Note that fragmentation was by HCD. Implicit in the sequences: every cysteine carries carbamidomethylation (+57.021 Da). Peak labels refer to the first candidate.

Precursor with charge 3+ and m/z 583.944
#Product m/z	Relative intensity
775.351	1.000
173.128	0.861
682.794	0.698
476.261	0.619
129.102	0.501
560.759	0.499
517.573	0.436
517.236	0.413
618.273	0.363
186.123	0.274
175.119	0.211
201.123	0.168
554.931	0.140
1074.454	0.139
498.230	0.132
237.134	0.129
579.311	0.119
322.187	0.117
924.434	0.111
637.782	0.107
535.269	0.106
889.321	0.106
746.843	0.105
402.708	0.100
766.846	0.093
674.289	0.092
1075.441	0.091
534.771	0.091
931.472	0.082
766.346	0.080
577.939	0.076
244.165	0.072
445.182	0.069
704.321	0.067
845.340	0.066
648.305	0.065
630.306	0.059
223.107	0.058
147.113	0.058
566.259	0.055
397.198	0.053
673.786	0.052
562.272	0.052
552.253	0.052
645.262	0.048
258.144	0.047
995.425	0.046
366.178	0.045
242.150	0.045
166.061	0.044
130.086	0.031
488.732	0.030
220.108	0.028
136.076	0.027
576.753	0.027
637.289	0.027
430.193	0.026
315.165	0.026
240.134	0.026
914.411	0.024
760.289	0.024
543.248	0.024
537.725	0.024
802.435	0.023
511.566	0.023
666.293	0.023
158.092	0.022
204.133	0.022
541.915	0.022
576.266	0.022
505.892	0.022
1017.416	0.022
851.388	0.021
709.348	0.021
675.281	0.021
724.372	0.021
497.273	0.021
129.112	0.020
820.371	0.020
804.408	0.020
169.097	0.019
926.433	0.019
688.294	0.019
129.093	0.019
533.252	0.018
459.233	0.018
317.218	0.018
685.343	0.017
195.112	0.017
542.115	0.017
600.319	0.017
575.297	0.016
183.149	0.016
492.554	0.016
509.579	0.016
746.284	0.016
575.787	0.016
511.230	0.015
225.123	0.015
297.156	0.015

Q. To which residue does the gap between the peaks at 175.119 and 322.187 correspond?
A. That is a gap of 147.068, so it matches phenylalanine (F) (residue mass 147.068).

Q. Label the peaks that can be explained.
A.
175.119 y_1 +R
322.187 y_2 +F
476.261 y_4 +GP
648.305 y_6 +GD
804.408 y_7 +R
402.708 y_7^2+
488.732 y_9^2+ +GD
560.759 y_11^2+ +GS
618.273 y_12^2+ +D
682.794 y_13^2+ +E
746.843 y_14^2+ +K
498.230 y_14^3+
775.351 y_15^2+ +G
517.236 y_15^3+
554.931 y_16^3+ +L
201.123 b_2 +SL
258.144 b_3 +G
630.306 b_6 +KED
637.782 b_13^2+
666.293 b_14^2+ +G
158.092 y_1-NH3
459.233 y_4-NH3
673.786 y_13-H2O^2+
766.346 y_15-H2O^2+
240.134 b_3-H2O
497.273 b_5-H2O
543.248 b_11-NH3^2+
173.128 a_2
577.939 prec-H2O^3+
186.123 int. GK
297.156 int. GKE-H2O
315.165 int. GKE
430.193 int. GKED
129.112 imm(R)
517.573 y_15^3+ iso1
766.846 y_15-H2O^2+ iso1

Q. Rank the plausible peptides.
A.
1. SLGKEDGSGDRGDGPFR [0.99]